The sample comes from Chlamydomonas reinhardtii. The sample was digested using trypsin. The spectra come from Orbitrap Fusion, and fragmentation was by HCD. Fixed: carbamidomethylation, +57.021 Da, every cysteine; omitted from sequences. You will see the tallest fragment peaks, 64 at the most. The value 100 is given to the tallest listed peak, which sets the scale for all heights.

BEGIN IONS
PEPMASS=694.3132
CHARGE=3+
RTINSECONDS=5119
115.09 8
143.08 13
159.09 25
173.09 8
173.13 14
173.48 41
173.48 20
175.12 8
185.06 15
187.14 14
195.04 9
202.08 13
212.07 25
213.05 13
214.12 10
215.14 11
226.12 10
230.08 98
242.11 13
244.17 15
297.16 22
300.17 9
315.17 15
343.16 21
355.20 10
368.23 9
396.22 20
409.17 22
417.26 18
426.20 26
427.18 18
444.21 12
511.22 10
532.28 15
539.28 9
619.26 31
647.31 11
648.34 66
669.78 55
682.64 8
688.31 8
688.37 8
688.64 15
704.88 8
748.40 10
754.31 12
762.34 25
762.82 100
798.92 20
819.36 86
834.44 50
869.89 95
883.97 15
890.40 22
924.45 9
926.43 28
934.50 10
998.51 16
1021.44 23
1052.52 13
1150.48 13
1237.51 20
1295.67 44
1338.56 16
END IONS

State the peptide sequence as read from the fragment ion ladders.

The neutral mass of the precursor (m/z 694.3132, 3+) is 2079.918 Da.

y series, read from the C-terminus, starting from water plus a proton (19.018):
y1 175.12: +156.10 = R
y3 417.26: +242.14 = a gap that may be E + L/I, or K + N (this step gives no order)
y4 532.28: +115.02 = D
y5 647.31: +115.03 = D
y6 762.34: +115.03 = D
y7 890.40: +128.06 = Q
y8 1021.44: +131.04 = M
y9 1150.48: +129.04 = E
y10 1237.51: +87.03 = S
y11 1338.56: +101.05 = T
From the last y ion to the whole peptide (MH+): 742.37 = an unresolved gap

b series, read from the N-terminus, starting from a proton (1.007):
b2 230.08: +229.07 = a gap that may be D + N (this step gives no order)
b3 343.16: +113.08 = L/I
b4 444.21: +101.05 = T

The complement of y 1338.56 lies 299.16 from b 444.21: a gap that may be L/I + W (this step gives no order)

Sequence with mass gaps: [229.07 Da]LT[299.16 Da]TSEMQDDD[242.14 Da]R. L stands for leucine or isoleucine, which have the same mass.

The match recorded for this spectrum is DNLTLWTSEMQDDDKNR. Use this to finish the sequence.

Gap 229.07 -> DN (229.070)
Gap 299.16 -> LW (299.163)
Gap 242.14 -> KN (242.138)
The peptide's calculated mass is 2079.917 Da.

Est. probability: 0.99
Annotation: y1 175.12 | y3 417.26 | y4 532.28 | y5 647.31 | y6 762.34 | y7 890.40 | y8 1021.44 | y8++ 511.22 | y9 1150.48 | y10 1237.51 | y10++ 619.26 | y11 1338.56 | y11++ 669.78 | y12++ 762.82 | y13++ 819.36 | y14++ 869.89 | y15++ 926.43 | b2 230.08 | b3 343.16 | b4 444.21 | y12-NH3++ 754.31 | b2-H2O 212.07 | b2-NH3 213.05 | b4-H2O 426.20 | b4-NH3 427.18 | b5-H2O 539.28 | a2 202.08 | a3 315.17 | parent-H2O+++ 688.31 | parent-NH3+++ 688.64 | internal LT-CO 187.14 | internal LT 215.14 | internal LW 300.17 | Imm-W 159.09